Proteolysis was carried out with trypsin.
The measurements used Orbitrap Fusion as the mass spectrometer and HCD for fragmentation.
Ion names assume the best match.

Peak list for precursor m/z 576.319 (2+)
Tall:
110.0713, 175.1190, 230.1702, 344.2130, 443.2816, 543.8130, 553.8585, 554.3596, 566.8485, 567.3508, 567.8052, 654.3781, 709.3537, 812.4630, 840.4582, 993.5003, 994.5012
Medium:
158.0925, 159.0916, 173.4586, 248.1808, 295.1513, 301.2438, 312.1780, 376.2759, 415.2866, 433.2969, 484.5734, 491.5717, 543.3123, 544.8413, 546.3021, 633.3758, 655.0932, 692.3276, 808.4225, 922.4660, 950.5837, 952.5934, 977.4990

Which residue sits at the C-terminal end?
Arginine, R.

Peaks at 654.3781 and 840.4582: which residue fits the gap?
The gap is 186.0801, which matches tryptophan (W), residue mass 186.0793.

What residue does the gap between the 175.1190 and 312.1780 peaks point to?
The distance between the peaks is 137.0590, which fits the residue mass of histidine (H), 137.0589.

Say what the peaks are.
y1+ +R 175.12
y2+ +H 312.18
y5+ +PNW 709.35
y6+ +V 808.42
b1+ +(+229.16)-N 344.21
b2+ +V 443.28
b4+ +PN 654.38
b5+ +W 840.46
y1-NH3+ 158.09
y2-NH3+ 295.15
y5-NH3+ 692.33
a2+ 415.29
a5+ 812.46
precursor-NH3++ 567.81
immonium H 110.07
immonium W 159.09
tag ion 230.17

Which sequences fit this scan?
(+229.16)-NVPNWHR
Estimated confidence: almost certain

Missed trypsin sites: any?
None.

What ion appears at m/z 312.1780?
At m/z 312.1780: y2+, corresponding to the last 2 residues (HR), charge 1+.

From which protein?
GTP-binding nuclear protein Ran (RAN, P62826), residues 100 to 106.

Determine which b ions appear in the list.
b1, b2, b4 and b5.